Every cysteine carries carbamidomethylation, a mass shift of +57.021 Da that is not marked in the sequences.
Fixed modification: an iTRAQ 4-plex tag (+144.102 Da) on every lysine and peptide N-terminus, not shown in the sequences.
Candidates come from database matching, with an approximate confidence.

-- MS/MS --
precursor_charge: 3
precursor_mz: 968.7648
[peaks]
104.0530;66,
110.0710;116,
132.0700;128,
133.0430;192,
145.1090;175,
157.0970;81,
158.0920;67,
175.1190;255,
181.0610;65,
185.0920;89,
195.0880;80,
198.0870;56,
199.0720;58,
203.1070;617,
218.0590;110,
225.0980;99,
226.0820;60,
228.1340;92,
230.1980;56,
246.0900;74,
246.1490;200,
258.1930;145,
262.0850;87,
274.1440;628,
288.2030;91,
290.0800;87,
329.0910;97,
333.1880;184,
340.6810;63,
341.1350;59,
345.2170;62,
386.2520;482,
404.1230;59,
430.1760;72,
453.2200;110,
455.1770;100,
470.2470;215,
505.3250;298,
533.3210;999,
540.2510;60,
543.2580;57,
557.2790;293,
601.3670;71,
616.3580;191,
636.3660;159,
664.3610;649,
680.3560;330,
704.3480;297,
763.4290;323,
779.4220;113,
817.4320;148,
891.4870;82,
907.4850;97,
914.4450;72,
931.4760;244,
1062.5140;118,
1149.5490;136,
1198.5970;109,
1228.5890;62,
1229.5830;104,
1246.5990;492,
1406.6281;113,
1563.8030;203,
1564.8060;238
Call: LQFMVQGCENM[+15.9949]CPSMNLFSHGTR
How sure: 70%
Close rivals: LQFM[+15.9949]VQGCENMCPSMNLFSHGTR [30%]
Localization is not certain.
Organism: Mus musculus; Observed mass: 2903.273 Da
Fragment annotation for the leading candidate: 104.0530: imm(M), 110.0710: imm(H), 133.0430: imm(C(cam)), 145.1090: tag ion, 157.0970: int(PS-CO), 158.0920: y1-NH3+, 175.1190: y1+, 185.0920: int(PS), 195.0880: int(HG), 218.0590: int(GC), 225.0980: int(SH), 228.1340: int(VQ), 230.1980: a1+, 246.0900: int(MN), 258.1930: b1+, 262.0850: int(NM[+15.9949]), 290.0800: int(CE), 333.1880: y3+, 386.2520: b2+, 404.1230: int(CEN), 430.1760: int(PSMN), 453.2200: y4-NH3+, 470.2470: y4+, 505.3250: a3+, 533.3210: b3+, 540.2510: y5-NH3+, 543.2580: int(PSMNL), 557.2790: y5+, 636.3660: a4+, 664.3610: b4+, 704.3480: y6+, 763.4290: b5+, 817.4320: y7+, 891.4870: b6+, 914.4450: y8-NH3+, 931.4760: y8+, 1062.5140: y9+, 1149.5490: y10+, 1228.5890: y11-H2O+, 1229.5830: y11-NH3+, 1246.5990: y11+, 1406.6281: y12+

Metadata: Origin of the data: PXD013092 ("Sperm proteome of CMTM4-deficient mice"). Material from Mus musculus was analysed. Conditions of this sample: material: sperm; itraq mix: Cmtm4 knockout and wild type. Digestion: trypsin. Instrument used: Q Exactive.